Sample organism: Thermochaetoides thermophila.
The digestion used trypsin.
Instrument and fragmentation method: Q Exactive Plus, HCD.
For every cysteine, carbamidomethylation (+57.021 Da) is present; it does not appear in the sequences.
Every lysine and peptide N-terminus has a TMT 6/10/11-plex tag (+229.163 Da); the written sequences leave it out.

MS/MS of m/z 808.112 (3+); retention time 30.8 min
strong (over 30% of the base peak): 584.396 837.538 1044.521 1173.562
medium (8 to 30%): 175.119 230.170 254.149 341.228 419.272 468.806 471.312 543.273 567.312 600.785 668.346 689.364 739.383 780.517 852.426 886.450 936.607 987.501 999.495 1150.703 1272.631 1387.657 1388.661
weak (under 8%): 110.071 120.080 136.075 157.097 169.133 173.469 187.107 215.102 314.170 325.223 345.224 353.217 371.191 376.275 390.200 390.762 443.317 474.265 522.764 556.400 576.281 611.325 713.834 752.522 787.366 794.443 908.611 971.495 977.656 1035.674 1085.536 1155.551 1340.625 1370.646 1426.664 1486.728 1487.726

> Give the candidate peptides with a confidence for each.
AGLLPVGVVDVEGTFAGHEAVR
Est. probability: 0.99

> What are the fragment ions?
110.07 immonium H | 120.08 immonium F | 157.10 int. VG | 175.12 y1+ | 187.11 int. VD-CO | 215.10 int. VD | 230.17 intact tag | 254.15 int. PVG | 314.17 int. VVD | 345.22 y3+ | 353.22 int. PVGV | 371.19 int. GVVD | 443.32 a3+ | 471.31 b3+ | 474.27 y4+ | 522.76 y10++ | 556.40 a4+ | 567.31 int. PVGVVD | 584.40 b4+ | 611.33 y5+ | 668.35 y6+ | 739.38 y7+ | 752.52 a6+ | 780.52 b6+ | 837.54 b7+ | 886.45 y8+ | 908.61 a8+ | 936.61 b8+ | 987.50 y9+ | 1035.67 b9+ | 1044.52 y10+ | 1150.70 b10+ | 1155.55 y11-H2O+ | 1173.56 y11+ | 1272.63 y12+ | 1387.66 y13+ | 1388.66 y13+ isotope | 1486.73 y14+ | 1487.73 y14+ isotope

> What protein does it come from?
Glutamate 5-kinase-like protein (CTHT_0022420, G0S436, Chaetomium thermophilum), residues 358 to 379.

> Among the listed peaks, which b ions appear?
b3, b4, b6, b7, b8, b9 and b10.

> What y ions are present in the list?
y1, y3, y4, y5, y6, y7, y8, y9, y10, y11, y12, y13 and y14.

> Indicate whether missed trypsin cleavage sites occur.
None.